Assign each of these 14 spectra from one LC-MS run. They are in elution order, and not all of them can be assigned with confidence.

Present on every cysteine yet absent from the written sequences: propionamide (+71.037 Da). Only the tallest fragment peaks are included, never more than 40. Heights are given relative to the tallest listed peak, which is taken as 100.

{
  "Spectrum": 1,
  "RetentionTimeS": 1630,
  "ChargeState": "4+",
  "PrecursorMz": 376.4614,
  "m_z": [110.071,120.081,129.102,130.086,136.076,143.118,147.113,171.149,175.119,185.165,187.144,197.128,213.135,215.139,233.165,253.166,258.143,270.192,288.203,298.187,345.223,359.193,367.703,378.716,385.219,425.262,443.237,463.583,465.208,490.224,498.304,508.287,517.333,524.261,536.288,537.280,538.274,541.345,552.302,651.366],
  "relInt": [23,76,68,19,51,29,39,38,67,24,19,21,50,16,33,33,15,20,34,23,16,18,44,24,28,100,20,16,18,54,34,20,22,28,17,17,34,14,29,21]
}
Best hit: IRLDTEEQLKEK isolated at M+1 (85%)
Molecular formula: C64H112N18O23
Ion assignments: 147.113 = y1; 517.333 = y4; 463.583 = y11 3+; 270.192 = b2; 498.304 = b4; 129.102 = y1-H2O; 130.086 = y1-NH3; 258.143 = y2-H2O; 378.716 = y6-H2O 2+; 443.237 = y7-H2O 2+; 253.166 = b2-NH3

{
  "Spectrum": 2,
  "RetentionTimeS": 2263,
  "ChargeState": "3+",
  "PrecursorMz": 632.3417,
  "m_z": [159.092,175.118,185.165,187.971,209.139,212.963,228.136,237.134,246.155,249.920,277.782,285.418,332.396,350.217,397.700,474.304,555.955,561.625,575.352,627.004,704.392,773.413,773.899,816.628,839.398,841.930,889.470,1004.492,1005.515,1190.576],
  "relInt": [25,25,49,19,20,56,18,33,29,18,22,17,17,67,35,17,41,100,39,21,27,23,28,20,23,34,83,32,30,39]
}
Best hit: LVHVQKWN(deam)GQETSLVR (99%)
Molecular formula: C84H135N25O25
Precursor mass error: -1.5 ppm
Ion assignments: 175.118 = y1; 474.304 = y4; 575.352 = y5; 704.392 = y6; 889.470 = y8; 1004.492 = y9; 1190.576 = y10; 841.930 = y14 2+; 561.625 = y14 3+; 350.217 = b3; 185.165 = a2; 209.139 = int VH-CO; 228.136 = int VQ; 237.134 = int VH; 159.092 = W immonium

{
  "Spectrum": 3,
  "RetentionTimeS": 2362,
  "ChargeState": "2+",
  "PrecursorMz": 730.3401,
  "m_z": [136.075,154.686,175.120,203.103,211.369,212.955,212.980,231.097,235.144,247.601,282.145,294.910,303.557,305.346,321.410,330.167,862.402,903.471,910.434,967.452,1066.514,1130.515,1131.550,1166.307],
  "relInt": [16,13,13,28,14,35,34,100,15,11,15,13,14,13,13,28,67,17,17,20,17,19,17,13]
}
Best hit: TEVYGPM(ox)QN(deam)YLK (45%); TEVYGPM(ox)Q(deam)NYLK (30%)
Ion assignments for the leading candidate: 910.434 = y7; 967.452 = y8; 1130.515 = y9; 231.097 = b2; 330.167 = b3; 1066.514 = y9-CH4SO; 203.103 = a2; 136.075 = Y immonium

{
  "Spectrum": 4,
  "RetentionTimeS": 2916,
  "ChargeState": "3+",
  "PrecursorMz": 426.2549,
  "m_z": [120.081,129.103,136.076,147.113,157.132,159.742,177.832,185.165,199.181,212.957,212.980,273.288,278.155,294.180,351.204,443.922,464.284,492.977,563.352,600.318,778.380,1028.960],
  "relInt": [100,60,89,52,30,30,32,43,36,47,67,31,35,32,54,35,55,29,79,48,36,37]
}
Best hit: M(ox)KPNILVIGFK isolated at M+1 (98%)
Molecular formula: C60H102N14O14S
Ion assignments: 147.113 = y1; 294.180 = y2; 351.204 = y3; 464.284 = y4; 563.352 = y5; 600.318 = b5; 129.103 = y1-H2O; 120.081 = F immonium

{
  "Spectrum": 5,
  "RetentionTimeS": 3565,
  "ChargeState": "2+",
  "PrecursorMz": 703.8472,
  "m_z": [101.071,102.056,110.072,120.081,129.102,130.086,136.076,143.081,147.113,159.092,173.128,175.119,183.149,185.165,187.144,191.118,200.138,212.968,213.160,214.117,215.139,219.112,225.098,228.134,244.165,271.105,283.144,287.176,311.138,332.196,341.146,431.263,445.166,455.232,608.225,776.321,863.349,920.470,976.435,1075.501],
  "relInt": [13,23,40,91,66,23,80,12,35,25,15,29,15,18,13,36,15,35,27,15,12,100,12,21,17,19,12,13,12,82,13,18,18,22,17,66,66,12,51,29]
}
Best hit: AFIVLSPAYSSHD (99%)
Molecular formula: C65H95N15O20
Precursor mass error: -5.6 ppm
Ion assignments: 271.105 = y2; 445.166 = y4; 608.225 = y5; 776.321 = y7; 863.349 = y8; 976.435 = y9; 1075.501 = y10; 219.112 = b2; 332.196 = b3; 431.263 = b4; 191.118 = a2; 185.165 = int IV-CO; 213.160 = int IV; 225.098 = int SH; 110.072 = H immonium; 120.081 = F immonium; 136.076 = Y immonium

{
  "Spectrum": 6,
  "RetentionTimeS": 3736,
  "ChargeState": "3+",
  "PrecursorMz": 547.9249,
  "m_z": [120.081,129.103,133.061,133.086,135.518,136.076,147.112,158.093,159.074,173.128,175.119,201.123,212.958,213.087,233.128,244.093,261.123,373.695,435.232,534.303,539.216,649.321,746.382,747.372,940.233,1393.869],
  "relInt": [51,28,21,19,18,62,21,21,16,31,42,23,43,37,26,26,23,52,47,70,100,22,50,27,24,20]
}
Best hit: DQPYYDIPDVPYR isolated at M+1 (99%)
Molecular formula: C76H105N17O24
Ion assignments: 175.119 = y1; 435.232 = y3; 534.303 = y4; 746.382 = y6; 373.695 = y6 2+; 244.093 = b2; 158.093 = y1-NH3; 213.087 = int PD; 233.128 = int PY-CO; 261.123 = int PY; 539.216 = int PYYD; 136.076 = Y immonium

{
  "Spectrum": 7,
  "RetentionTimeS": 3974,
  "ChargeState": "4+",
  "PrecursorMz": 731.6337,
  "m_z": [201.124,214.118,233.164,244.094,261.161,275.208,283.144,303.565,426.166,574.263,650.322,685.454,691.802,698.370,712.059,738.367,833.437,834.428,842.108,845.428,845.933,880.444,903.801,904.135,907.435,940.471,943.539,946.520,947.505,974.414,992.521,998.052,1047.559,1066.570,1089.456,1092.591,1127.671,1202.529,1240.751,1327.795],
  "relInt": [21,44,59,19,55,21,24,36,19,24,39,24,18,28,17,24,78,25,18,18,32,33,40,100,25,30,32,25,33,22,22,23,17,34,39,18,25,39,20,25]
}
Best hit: NVADDYIHTAACLHSLALEEPTVIKK isolated at M+1 (90%)
Molecular formula: C129H208N34O41S
Ion assignments: 275.208 = y2; 685.454 = y6; 943.539 = y8; 1127.671 = y10; 1240.751 = y11; 1327.795 = y12; 998.052 = y18 2+; 1066.570 = y19 2+; 903.801 = y24 3+; 214.118 = b2; 904.135 = y24 3+ iso1

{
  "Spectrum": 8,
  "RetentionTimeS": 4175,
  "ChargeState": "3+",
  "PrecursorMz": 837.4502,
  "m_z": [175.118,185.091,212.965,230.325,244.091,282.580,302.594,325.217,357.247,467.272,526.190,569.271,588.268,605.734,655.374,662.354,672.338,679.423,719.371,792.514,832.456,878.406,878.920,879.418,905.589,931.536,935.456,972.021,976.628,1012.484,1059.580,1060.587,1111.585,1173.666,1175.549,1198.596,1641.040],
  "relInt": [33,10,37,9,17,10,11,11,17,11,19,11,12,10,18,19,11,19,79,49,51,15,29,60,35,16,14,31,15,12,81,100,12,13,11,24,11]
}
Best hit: RPNVVLLLADDQDEVLGGM(ox)TPLK isolated at M+1 (98%)
Molecular formula: C109H185N29O36S
Ion assignments: 357.247 = y3; 662.354 = y6; 719.371 = y7; 832.456 = y8; 931.536 = y9; 1060.587 = y10; 467.272 = b4; 679.423 = b6; 792.514 = b7; 905.589 = b8; 976.628 = b9; 655.374 = y7-CH4SO; 244.091 = int DQ

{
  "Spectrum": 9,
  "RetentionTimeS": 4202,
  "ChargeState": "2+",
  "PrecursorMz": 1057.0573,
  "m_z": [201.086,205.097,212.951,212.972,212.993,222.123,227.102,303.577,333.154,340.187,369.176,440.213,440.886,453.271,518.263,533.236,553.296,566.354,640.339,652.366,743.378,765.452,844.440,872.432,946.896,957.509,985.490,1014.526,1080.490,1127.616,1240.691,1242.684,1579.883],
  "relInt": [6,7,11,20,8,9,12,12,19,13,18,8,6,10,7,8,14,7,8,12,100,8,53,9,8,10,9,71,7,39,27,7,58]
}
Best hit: LARESWELLYSLEFLDK isolated at M+1 (60%)
Ion assignments: 1014.526 = y8; 1127.616 = y9; 1240.691 = y10; 743.378 = b6; 872.432 = b7; 844.440 = a7

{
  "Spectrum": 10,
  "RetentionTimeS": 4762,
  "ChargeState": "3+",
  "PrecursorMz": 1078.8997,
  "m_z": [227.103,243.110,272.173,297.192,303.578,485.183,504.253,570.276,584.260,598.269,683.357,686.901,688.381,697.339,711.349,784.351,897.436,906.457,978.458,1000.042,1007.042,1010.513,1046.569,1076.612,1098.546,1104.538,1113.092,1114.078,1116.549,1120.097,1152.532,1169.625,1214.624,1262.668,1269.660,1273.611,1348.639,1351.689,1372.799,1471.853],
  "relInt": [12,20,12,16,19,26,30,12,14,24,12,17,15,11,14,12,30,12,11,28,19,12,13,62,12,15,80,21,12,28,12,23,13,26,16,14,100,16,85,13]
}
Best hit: IPE(me)DEIWLPEPESVDVPAKPITTTFLQR (20%); IPEDE(me)IWLPEPESVDVPAKPITTTFLQR (20%)
Ion assignments for the leading candidate: 1076.612 = y9; 1372.799 = y12; 686.901 = y12 2+; 1471.853 = y13; 1000.042 = y18 2+; 1113.092 = y20 2+; 1169.625 = y21 2+; 1262.668 = y22 2+; 598.269 = b5; 711.349 = b6; 897.436 = b7; 1010.513 = b8; 570.276 = a5; 683.357 = a6; 227.103 = int PE; 297.192 = int PAK; 485.183 = int PE(me)DE; 784.351 = int PE(me)DEIW

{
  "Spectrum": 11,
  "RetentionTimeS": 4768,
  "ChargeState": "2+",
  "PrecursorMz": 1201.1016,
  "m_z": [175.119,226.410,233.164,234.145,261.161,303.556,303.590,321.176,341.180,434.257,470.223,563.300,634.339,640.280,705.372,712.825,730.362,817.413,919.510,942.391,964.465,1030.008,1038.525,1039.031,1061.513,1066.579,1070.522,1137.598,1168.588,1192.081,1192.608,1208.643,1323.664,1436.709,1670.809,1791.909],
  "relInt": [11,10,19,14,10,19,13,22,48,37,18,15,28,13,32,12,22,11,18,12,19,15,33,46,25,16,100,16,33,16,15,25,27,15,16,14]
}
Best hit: LFPDKESM(ox)LDAAFTLAAEISSK isolated at M+1 (99%)
Molecular formula: C107H170N24O36S
Ion assignments: 234.145 = y2; 321.176 = y3; 434.257 = y4; 563.300 = y5; 634.339 = y6; 705.372 = y7; 919.510 = y9; 1066.579 = y10; 1137.598 = y11; 1208.643 = y12; 1323.664 = y13; 1670.809 = y16; 964.465 = y18 2+; 1070.522 = y20 2+; 261.161 = b2; 730.362 = b6; 817.413 = b7; 1038.525 = y20-CH4SO 2+; 1061.513 = y20-H2O 2+; 233.164 = a2; 1192.081 = precursor-NH3 2+; 341.180 = int PDK; 470.223 = int PDKE; 1039.031 = y20-CH4SO 2+ iso1

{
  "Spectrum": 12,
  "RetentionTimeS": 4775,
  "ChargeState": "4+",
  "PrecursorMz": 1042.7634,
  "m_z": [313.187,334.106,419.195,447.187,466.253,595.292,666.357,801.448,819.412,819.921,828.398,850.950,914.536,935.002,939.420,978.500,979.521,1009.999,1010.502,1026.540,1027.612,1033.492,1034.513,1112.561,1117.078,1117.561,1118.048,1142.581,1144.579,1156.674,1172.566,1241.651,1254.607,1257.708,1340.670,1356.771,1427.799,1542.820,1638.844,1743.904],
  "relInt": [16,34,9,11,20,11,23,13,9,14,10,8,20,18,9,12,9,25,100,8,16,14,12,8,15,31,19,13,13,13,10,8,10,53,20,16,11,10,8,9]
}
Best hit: ALQVYGLDSQCWGVNVQPYSGSPANFAVYTALVEPHGR isolated at M+3 (50%)
Ion assignments: 466.253 = y4; 595.292 = y5; 979.521 = y9; 1142.581 = y10; 1241.651 = y11; 1117.078 = y21 2+; 313.187 = b3; 978.500 = y19-NH3 2+; 1172.566 = y22-NH3 2+

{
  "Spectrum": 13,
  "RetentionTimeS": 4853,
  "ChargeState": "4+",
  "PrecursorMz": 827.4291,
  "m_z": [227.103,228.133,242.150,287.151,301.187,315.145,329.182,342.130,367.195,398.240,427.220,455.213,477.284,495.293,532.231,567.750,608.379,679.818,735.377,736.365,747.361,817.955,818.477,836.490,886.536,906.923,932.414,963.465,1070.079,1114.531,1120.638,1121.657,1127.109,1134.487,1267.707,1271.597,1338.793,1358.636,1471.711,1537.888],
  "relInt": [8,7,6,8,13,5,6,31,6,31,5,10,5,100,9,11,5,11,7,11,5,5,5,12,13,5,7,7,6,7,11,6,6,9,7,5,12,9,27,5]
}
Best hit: SLQYSRPEGPDGALPEDLLFGNLDLLPPPGK isolated at M+1 (90%)
Molecular formula: C150H233N37O47
Ion assignments: 301.187 = y3; 398.240 = y4; 495.293 = y5; 608.379 = y6; 836.490 = y8; 1120.638 = y11; 1267.707 = y12; 329.182 = b3; 735.377 = b6; 1358.636 = b13; 679.818 = b13 2+; 1471.711 = b14; 736.365 = b14 2+; 906.923 = b17 2+; 963.465 = b18 2+; 818.477 = y8-H2O; 227.103 = int PE; 228.133 = int NL; 242.150 = int LQ; 342.130 = int PED; 455.213 = int LPED

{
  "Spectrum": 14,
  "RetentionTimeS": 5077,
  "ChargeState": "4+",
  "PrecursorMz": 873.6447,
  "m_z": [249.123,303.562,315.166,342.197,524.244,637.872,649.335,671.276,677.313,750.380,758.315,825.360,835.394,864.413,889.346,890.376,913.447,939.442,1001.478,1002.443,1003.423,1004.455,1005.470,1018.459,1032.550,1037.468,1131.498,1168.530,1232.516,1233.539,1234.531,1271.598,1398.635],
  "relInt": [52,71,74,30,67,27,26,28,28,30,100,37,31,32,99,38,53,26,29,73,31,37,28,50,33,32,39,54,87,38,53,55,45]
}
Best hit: SNLFEDATSALVTGQSYENMVTEIMSM(ox)GYER isolated at M+2 (85%)
Molecular formula: C147H229N37O55S3
Ion assignments: 524.244 = y4; 671.276 = y5; 758.315 = y6; 889.346 = y7; 1002.443 = y8; 1131.498 = y9; 1232.516 = y10; 315.166 = b3; 1168.530 = y10-CH4SO; 1398.635 = y12-CH4SO; 1018.459 = b10-H2O

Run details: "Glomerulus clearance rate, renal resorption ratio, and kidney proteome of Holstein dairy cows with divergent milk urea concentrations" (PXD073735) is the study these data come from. Organism of origin: Bos taurus. Recorded for this sample: strain: German Holstein; material: kidney cortex and medulla; medium: total mixed ration, 15% crude protein. Digestion was done with trypsin. Recorded on Q Exactive HF.